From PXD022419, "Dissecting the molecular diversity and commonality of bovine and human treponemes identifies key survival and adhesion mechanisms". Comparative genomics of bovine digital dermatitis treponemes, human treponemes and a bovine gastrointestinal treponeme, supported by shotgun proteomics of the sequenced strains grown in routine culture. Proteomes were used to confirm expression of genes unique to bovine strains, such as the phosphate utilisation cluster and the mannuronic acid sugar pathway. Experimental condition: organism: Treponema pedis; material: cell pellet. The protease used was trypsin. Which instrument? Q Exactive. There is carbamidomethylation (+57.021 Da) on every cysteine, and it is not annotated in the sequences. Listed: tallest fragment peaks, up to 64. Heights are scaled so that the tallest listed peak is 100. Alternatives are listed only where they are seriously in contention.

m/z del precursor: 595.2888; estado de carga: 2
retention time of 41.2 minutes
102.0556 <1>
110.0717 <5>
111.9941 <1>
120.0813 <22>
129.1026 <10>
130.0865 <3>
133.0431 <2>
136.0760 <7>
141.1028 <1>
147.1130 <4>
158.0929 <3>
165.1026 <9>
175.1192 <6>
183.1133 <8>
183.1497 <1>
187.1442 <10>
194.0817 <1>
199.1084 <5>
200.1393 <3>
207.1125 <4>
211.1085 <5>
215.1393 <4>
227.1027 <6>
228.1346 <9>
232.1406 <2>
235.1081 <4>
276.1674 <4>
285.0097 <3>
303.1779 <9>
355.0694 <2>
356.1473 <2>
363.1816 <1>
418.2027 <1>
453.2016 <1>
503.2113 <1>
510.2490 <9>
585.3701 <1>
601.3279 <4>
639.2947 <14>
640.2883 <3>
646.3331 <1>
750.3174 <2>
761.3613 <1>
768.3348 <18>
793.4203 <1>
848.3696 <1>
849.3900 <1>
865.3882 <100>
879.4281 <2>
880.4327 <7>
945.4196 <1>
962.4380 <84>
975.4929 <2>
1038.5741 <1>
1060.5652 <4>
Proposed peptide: LNPPEEFMGR
Confidence in the match: 99%
Next best: none close
Mods: none
Elemental formula: C52H80N14O16S
Calculated monoisotopic mass: 1188.5597 Da
Precursor mass error: +2.8 ppm
Share of listed intensity explained: 71%
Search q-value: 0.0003
From protein: Oligopeptide/dipeptide ABC transporter ATP-binding protein (TPE_2510, S5ZQP8)
Neutral mass: 1188.563 Da
Ion assignments: 175.1192 (y1+) | 232.1406 (y2+) | 363.1816 (y3+) | 510.2490 (y4+) | 639.2947 (y5+) | 768.3348 (y6+) | 865.3882 (y7+) | 962.4380 (y8+) | 228.1346 (b2+) | 158.0929 (y1-NH3+) | 750.3174 (y6-H2O+) | 848.3696 (y7-NH3+) | 945.4196 (y8-NH3+) | 211.1085 (b2-NH3+) | 200.1393 (a2+) | 199.1084 (int. PE-CO) | 227.1027 (int. PE) | 356.1473 (int. PEE) | 453.2016 (int. PPEE) | 503.2113 (int. PEEF) | 102.0556 (Imm-E) | 120.0813 (Imm-F)